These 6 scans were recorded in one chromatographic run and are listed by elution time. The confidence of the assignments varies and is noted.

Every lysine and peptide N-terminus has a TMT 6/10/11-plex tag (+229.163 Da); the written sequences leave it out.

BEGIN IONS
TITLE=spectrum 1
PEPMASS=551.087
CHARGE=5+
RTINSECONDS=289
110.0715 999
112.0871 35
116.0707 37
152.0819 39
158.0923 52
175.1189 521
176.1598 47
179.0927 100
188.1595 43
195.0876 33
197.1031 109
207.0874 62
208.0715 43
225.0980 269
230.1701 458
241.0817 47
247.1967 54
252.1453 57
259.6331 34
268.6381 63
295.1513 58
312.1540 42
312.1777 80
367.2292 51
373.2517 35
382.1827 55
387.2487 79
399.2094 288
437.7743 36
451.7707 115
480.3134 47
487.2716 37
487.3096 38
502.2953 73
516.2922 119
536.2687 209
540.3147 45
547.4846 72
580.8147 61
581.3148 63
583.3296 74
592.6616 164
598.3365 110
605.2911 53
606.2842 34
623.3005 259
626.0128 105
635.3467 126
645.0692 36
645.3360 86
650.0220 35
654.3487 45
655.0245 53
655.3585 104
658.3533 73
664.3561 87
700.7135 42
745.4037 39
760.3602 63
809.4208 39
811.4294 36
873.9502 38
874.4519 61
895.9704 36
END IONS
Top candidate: GKEEEEEKEQSHSHSHR with an M+1 precursor, probability 98%
Modifications: only the fixed ones
Bonds covered: 13 of 16
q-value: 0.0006
Order taken from the database: G1-E3, K8-E9
Peak annotations: y1 +R 175.1189, y2 +H 312.1777, y3 +S 399.2094, y4 +H 536.2687, y4^2 268.6381, y5 +S 623.3005, y5^2 312.1540, y6 +H 760.3602, b3^2 +GKE 387.2487, b4^2 +E 451.7707, b5^2 +E 516.2922, b6^2 +E 580.8147, b7^2 +E 645.3360, b9^3 +KE 592.6616, b10^3 +Q 635.3467, b11^3 +S 664.3561, y1-NH3 158.0923, y2-NH3 295.1513, y3-NH3 382.1827, y4-H2O^2 259.6331, y5-H2O 605.2911, parent-NH3^5 547.4846, int. SH-CO 197.1031, int. SH-H2O 207.0874, int. SH 225.0980, int. KE 487.3096, immonium H 110.0715, immonium R-NH3 112.0871, whole tag 230.1701, b6^2 M+1 581.3148

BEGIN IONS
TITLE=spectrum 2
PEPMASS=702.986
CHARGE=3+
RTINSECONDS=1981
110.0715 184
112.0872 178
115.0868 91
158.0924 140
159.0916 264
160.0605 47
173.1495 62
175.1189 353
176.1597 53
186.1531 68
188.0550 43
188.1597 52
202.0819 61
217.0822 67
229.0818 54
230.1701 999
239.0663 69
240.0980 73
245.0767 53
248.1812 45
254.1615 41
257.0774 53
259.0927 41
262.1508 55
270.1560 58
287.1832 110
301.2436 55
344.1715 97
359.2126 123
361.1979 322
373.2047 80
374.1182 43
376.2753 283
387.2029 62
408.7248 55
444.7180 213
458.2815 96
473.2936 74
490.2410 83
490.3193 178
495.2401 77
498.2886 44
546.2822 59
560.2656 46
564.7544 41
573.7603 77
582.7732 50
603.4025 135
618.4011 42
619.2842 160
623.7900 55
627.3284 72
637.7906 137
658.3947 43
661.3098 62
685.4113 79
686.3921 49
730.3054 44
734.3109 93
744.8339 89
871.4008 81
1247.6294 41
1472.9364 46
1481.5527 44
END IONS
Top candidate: EREEDEEQVDEEWR, probability 99%
Modifications: only the fixed ones
Bonds covered: 10 of 13
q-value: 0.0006
Order taken from the database: R2-E4
Peak annotations: y1 +R 175.1189, y2 +W 361.1979, y3 +E 490.2410, y4 +E 619.2842, y5 +D 734.3109, b1 +E 359.2126, b4^2 +REE 387.2029, b5^2 +D 444.7180, b7^2 +EE 573.7603, b8^2 +Q 637.7906, b10^2 +VD 744.8339, y1-NH3 158.0924, y2-NH3 344.1715, b2-NH3 498.2886, b3-NH3 627.3284, b5-NH3 871.4008, b7-H2O^2 564.7544, int. EED 374.1182, immonium R-NH3 112.0872, immonium W 159.0916, whole tag 230.1701

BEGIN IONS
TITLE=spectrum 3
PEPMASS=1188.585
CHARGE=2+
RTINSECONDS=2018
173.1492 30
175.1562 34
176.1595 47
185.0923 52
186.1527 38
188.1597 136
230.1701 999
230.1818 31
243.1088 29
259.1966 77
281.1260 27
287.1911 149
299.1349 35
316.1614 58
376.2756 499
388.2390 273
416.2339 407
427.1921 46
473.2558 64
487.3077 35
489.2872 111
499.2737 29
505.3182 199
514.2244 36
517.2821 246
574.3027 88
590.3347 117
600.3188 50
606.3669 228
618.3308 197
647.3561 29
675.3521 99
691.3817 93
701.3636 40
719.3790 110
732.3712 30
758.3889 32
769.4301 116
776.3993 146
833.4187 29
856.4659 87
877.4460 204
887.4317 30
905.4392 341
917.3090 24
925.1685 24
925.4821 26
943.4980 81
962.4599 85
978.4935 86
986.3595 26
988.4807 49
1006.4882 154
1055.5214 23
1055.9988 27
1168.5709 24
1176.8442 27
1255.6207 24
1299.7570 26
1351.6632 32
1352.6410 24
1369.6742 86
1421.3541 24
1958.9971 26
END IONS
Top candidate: GETTTGETPSNQSSYTEK with an M+1 precursor, probability 99%
Modifications: only the fixed ones
Bonds covered: 14 of 17
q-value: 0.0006
Taxon: Pisum sativum
Order taken from the database: P9-Q12
Peak annotations: y1 +K 376.2756, y2 +E 505.3182, y3 +T 606.3669, y4 +Y 769.4301, y5 +S 856.4659, y6 +S 943.4980, y10 1369.6742, b1 +G 287.1911, b2 +E 416.2339, b3 +T 517.2821, b4 +T 618.3308, b5 +T 719.3790, b6 +G 776.3993, b7 +E 905.4392, b8 +T 1006.4882, y2-H2O 487.3077, y6-H2O 925.4821, y8-NH3 1168.5709, y10-H2O 1351.6632, b3-H2O 499.2737, b4-H2O 600.3188, b5-H2O 701.3636, b6-H2O 758.3889, b7-H2O 887.4317, b8-H2O 988.4807, a1 259.1966, a2 388.2390, a3 489.2872, a4 590.3347, a5 691.3817, a7 877.4460, a8 978.4935, int. PS 185.0923, int. NQ 243.1088, int. PSN-H2O 281.1260, int. PSN 299.1349, int. PSNQ 427.1921, int. PSNQS 514.2244, whole tag 230.1701

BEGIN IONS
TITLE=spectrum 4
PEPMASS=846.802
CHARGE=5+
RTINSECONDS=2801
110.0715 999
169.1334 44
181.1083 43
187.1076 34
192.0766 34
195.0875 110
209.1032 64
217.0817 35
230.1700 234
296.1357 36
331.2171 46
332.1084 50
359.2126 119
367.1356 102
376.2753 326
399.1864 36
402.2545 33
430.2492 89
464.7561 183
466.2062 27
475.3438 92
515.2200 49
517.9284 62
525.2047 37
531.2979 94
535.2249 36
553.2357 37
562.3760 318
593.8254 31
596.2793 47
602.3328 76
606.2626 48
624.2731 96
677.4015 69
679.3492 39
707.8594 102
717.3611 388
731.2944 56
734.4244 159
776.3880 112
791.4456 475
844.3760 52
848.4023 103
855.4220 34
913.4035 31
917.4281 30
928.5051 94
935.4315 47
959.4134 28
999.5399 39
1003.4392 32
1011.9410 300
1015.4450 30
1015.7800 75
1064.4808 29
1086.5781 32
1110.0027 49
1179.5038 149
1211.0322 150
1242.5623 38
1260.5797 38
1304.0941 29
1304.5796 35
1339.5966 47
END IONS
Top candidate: EATADMSEDLSEGERGDPVSDVSAHGGDVSAHGGDSVK with an M+1 precursor, probability 99%
Modifications: only the fixed ones
Bonds covered: 26 of 37
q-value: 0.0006
Taxon: Pisum sativum
Order taken from the database: L10-D17, P18-V19, S20-D21, S23-A24, G27-D28
Peak annotations: y1 +K 376.2753, y2 +V 475.3438, y3 +S 562.3760, y4 +D 677.4015, y5 +G 734.4244, y6 +G 791.4456, y7 +H 928.5051, y7^2 464.7561, y8 +A 999.5399, y9 +S 1086.5781, y12^2 +GDV 679.3492, y13^2 +G 707.8594, y14^2 +H 776.3880, y14^3 517.9284, y16^2 +SA 855.4220, b1 +E 359.2126, b2 +A 430.2492, b3 +T 531.2979, b4 +A 602.3328, b5 +D 717.3611, b6 +M 848.4023, b7 +S 935.4315, b8 +E 1064.4808, b9 +D 1179.5038, b17^2 1011.9410, b19^2 +PV 1110.0027, b21^2 +SD 1211.0322, b24^2 +VSA 1339.5966, b28^3 1015.4450, b7-H2O 917.4281, a1 331.2171, a2 402.2545, int. AH-CO 181.1083, int. VS 187.1076, int. HG 195.0875, int. AH 209.1032, int. SE 217.0817, int. SAH 296.1357, int. SED 332.1084, int. HGGD 367.1356, int. DPVS 399.1864, immonium H 110.0715, whole tag 230.1700, b28^3 M+1 1015.7800

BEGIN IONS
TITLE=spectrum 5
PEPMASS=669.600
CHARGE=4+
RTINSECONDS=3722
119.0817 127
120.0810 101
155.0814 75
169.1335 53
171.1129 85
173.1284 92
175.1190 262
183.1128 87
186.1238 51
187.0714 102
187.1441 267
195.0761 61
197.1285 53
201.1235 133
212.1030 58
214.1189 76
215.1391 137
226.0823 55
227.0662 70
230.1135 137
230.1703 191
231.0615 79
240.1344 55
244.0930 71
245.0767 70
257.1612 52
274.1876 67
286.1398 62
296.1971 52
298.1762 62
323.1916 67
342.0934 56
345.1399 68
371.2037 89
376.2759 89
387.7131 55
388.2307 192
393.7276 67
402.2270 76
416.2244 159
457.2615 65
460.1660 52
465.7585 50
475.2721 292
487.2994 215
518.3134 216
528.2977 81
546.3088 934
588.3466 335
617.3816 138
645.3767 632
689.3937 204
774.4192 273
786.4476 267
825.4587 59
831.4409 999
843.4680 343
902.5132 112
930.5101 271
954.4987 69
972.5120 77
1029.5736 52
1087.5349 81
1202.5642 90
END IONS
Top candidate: GTSAVEGVVTLTQDDEGPTTVNVR with an M+1 precursor, probability 99%
Modifications: only the fixed ones
Bonds covered: 18 of 23
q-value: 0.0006
Order taken from the database: G1-S3, T10-Q13
Peak annotations: y1 +R 175.1190, y2 +V 274.1876, y3 +N 388.2307, y4 +V 487.2994, y5 +T 588.3466, y6 +T 689.3937, y7 +P 786.4476, y7^2 393.7276, y8 +G 843.4680, y9 +E 972.5120, y10 +D 1087.5349, y11 +D 1202.5642, b3 +GTS 475.2721, b4 +A 546.3088, b5 +V 645.3767, b6 +E 774.4192, b7 +G 831.4409, b8 +V 930.5101, b9 +V 1029.5736, y2-NH3 257.1612, y3-NH3 371.2037, y8-H2O 825.4587, y9-H2O 954.4987, b3-H2O 457.2615, b4-H2O 528.2977, a4 518.3134, a5 617.3816, a8 902.5132, int. GP 155.0814, int. AV 171.1129, int. VT-CO 173.1284, int. VT-H2O 183.1128, int. VN-CO 186.1238, int. EG 187.0714, int. TL-CO 187.1441, int. TL-H2O 197.1285, int. VT 201.1235, int. TQ-H2O 212.1030, int. VN 214.1189, int. TL 215.1391, int. DE-H2O 227.0662, int. TQ 230.1135, int. DD 231.0615, int. QD 244.0930, int. DE 245.0767, int. VEG 286.1398, int. TQD 345.1399, int. TQDD 460.1660, whole tag 230.1703

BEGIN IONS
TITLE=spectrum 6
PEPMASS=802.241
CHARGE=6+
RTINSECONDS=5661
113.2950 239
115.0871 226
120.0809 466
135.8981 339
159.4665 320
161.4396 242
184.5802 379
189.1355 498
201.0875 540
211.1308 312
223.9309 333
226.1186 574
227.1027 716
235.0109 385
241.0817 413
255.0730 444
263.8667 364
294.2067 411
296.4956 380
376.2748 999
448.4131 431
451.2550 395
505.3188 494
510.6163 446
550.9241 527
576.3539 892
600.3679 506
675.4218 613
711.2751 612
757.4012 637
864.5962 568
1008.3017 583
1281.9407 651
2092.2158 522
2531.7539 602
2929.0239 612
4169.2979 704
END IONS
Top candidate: QGNVEAENLTVENPQVEETPMAEPEEQLAEEALNAVVAEK with an M+1 precursor, probability 55%
Peak annotations: y1 +K 376.2748, y2 +E 505.3188, y3 +A 576.3539, y4 +V 675.4218, b5 757.4012

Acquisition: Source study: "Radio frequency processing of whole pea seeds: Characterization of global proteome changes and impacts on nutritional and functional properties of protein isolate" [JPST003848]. Origin (species): Lathyrus oleraceus subsp. oleraceus. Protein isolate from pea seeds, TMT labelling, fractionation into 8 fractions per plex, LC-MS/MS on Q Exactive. The enzyme used for digestion was trypsin. Tandem mass spectra were obtained on Q Exactive by means of HCD fragmentation.